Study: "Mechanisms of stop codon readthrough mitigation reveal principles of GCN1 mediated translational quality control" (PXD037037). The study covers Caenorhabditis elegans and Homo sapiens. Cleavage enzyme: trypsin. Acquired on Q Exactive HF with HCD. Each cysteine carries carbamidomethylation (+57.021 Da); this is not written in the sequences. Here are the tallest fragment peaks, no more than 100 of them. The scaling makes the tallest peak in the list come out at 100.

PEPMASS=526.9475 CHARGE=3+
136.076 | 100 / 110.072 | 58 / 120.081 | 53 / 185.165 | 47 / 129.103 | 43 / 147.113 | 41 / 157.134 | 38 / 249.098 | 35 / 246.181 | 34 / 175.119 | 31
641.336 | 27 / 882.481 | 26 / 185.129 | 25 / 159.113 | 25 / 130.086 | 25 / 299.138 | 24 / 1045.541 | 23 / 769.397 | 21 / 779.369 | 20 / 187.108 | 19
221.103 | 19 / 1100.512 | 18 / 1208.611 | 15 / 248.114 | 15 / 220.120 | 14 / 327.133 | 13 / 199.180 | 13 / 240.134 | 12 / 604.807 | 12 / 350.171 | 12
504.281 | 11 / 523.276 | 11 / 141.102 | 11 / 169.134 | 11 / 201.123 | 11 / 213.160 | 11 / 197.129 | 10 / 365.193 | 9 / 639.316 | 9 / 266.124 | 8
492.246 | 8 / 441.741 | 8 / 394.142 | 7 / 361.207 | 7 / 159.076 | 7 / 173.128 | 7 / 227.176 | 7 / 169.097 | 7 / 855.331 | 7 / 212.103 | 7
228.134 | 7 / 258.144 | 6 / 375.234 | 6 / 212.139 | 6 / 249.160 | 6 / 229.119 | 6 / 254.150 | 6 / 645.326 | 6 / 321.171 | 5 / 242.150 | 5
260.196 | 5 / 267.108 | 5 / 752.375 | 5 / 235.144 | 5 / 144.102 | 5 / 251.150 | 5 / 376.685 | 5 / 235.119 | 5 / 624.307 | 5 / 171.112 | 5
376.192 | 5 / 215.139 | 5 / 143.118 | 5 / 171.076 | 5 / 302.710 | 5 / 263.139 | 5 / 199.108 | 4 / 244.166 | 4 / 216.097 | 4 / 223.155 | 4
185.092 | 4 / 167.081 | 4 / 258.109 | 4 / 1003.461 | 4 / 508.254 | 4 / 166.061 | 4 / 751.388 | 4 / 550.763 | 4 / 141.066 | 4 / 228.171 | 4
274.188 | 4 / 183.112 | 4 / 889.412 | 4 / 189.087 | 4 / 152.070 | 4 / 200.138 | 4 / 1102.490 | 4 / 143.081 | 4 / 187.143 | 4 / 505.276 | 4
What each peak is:
y1 +R	175.12
y2 +V	274.19
y3 +T	375.23
y4 +E	504.28
y5 +H	641.34
y5++	321.17
y6 +Q	769.40
y7 +L	882.48
y7++	441.74
y8 +Y	1045.54
y8++	523.28
y9 +Y	1208.61
y9++	604.81
b2 +IA	185.13
y5-NH3	624.31
y6-H2O	751.39
y6-NH3	752.38
y6-H2O++	376.19
y6-NH3++	376.69
b3-H2O	254.15
a2	157.13
a3	244.17
internal-ASV-H2O	240.13
internal-ASV	258.14
internal-SVY	350.17
internal-LQHE	508.25
Imm-H	110.07
Imm-Y	136.08
Rank 1: IASVYYLQHETVR
Assignment confidence: very high
Not ruled out: -
Molecular formula: C72H111N19O21
Calculated mass: 1577.8202 Da
Cleavages seen: 10 of 12
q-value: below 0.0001
From protein: Activating signal cointegrator 1 complex subunit 3 (CELE_Y54E2A.4, Q9XWI1)
Protein positions: 1674-1686
Precursor neutral mass: 1577.821 Da
Residues the ladder does not order: I1-A2, S3-V4
Likely co-fragmented peptide: LVQHPNSYFMDVK (3+), giving y1 147.11, b2 213.16, y2 246.18, y3 361.21, y4 492.25, y5 639.32, y7 889.41, y8 1003.46, y9 1100.51